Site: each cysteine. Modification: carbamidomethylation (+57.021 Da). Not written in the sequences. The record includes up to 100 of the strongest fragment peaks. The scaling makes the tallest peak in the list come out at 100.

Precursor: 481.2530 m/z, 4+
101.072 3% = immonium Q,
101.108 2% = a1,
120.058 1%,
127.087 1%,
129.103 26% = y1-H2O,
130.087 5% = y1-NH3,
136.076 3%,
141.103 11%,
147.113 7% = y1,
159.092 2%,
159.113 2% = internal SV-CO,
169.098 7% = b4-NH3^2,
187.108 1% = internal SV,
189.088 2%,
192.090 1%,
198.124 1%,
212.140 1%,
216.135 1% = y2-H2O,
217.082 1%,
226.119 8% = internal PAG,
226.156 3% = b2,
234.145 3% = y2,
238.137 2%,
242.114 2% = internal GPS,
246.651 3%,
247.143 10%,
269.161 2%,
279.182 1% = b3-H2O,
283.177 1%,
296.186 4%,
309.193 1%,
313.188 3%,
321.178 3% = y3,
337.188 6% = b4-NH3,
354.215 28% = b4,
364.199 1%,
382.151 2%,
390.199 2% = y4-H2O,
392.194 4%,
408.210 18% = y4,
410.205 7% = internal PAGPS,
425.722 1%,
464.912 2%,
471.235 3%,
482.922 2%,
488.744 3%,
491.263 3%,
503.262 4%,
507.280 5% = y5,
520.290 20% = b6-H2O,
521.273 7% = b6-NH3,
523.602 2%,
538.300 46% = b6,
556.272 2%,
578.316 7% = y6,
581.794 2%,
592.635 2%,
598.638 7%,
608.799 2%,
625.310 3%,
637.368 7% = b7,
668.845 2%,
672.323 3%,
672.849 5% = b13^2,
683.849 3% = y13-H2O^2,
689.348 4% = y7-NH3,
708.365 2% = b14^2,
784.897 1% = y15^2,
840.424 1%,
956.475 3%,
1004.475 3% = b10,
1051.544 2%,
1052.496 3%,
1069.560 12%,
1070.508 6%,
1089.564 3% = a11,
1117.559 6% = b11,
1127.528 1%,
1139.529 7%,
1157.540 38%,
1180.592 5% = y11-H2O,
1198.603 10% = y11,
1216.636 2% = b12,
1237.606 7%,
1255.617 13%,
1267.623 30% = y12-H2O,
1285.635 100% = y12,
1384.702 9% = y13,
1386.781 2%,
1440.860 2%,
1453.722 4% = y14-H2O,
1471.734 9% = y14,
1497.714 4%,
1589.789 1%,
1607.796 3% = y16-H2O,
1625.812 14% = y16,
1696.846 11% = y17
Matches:
1. KPAGPSVSELIVQAVSSSK + a calcium ion in place of two protons (+37.947 Da) (site open) - 90%
From protein: Histone H1.1 (H1-1, P43275); Position in protein: 36-54

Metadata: The specimen is from Mus musculus. Protein cleavage by trypsin. Instrument: Q Exactive HF. The peak lists were processed by MaxQuant, which moves fragments of known charge to their 1+ m/z.